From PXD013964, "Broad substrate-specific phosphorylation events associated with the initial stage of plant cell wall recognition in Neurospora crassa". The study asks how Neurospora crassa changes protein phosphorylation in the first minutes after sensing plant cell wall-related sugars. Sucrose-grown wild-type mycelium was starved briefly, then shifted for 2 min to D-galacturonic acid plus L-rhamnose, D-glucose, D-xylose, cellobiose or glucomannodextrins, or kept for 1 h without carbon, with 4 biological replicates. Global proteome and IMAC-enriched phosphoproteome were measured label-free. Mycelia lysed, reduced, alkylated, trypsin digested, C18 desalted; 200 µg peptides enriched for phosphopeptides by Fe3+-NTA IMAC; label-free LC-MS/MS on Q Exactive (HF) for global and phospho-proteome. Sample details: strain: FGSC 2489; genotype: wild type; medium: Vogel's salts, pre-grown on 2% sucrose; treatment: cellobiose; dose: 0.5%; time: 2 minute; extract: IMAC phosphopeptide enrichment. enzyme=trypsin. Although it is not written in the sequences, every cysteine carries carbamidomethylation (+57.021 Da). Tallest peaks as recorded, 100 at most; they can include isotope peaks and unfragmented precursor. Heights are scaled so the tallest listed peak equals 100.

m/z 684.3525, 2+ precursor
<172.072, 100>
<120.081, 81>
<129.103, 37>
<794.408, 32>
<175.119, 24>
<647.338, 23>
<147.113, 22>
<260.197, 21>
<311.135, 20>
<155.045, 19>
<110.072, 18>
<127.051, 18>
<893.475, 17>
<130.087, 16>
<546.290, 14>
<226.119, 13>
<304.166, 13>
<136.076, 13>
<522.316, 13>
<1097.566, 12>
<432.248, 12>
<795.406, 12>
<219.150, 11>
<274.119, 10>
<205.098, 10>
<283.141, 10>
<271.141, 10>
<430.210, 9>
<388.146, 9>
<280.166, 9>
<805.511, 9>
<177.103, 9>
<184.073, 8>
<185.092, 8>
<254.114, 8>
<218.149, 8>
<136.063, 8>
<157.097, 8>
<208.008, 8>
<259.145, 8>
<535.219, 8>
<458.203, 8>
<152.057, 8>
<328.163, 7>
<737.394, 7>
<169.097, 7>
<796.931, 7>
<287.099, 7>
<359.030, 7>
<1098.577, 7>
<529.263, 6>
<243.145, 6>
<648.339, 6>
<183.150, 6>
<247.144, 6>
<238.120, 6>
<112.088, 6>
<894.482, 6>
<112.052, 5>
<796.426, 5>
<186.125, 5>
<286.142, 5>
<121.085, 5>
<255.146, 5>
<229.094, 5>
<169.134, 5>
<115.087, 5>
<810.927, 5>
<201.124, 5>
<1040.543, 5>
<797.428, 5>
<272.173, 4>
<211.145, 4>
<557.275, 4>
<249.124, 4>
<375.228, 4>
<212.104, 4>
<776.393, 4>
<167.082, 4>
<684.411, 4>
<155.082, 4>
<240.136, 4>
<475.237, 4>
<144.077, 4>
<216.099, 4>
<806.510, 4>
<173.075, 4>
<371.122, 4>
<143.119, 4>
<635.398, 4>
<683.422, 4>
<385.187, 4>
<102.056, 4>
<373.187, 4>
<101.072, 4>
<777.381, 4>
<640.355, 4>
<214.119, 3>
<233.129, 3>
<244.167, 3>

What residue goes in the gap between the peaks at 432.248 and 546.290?
Delta = 114.042; match: asparagine (N) (residue mass 114.043).

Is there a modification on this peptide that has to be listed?
Negative.

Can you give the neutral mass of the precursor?
The value is 1366.690 Da, the product of (m/z − 1.00728) and 2.

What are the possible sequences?
GNVGFVFTNGDLK
Certainty: 99%

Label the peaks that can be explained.
b2 172.072
F immonium 120.081
y1-H2O 129.103
y7 794.408
y6 647.338
y1 147.113
y2 260.197
b4-NH3 311.135
b2-NH3 155.045
y8 893.475
y1-NH3 130.087
y5 546.290
VGF internal 304.166
y10 1097.566
y4 432.248
y7 isotope 795.406
FV-CO internal 219.150
GF internal 205.098
b3 271.141
TNGD internal 388.146
GF-CO internal 177.103
b3-NH3 254.114
VG internal 157.097
b5-NH3 458.203
b4 328.163
NGD internal 287.099
y10 isotope 1098.577
y5-NH3 529.263
a3 243.145
y6 isotope 648.339
FV internal 247.144
y8 isotope 894.482
NV-CO internal 186.125
GDL internal 286.142
F immonium isotope 121.085
y9 1040.543
b6-NH3 557.275
FT internal 249.124
y3 375.228
y7-H2O 776.393
a2 144.077
TN internal 216.099
b2 isotope 173.075
y7-NH3 777.381
NV internal 214.119

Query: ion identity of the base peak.
The m/z 172.072 peak is b2, meaning the first 2 residues (GN), charge 1+.